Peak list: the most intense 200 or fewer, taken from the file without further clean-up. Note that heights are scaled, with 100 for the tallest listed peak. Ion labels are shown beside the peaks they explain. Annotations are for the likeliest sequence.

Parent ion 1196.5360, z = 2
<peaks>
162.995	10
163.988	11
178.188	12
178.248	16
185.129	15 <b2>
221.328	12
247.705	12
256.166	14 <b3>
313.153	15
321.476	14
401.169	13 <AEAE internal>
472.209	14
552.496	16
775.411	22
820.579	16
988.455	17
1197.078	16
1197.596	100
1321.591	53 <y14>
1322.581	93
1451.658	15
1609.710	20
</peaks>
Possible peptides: {"AIAEAEAQSAEPSHSTAHDAIGGGD": "low"}
Measured neutral mass: 2391.057 Da

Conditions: Species in the dataset: Spodoptera frugiperda and Trichoplusia ni. Experimental condition: strain: High Five; material: cells; extract: tryptic peptides, high pH reversed-phase prefractionated; method: MaxQuant Andromeda peak list, HCD FTMS. Proteins were proteolysed with trypsin. These are deconvoluted peaks, so an ion of higher charge, the precursor included, can appear at its 1+ m/z.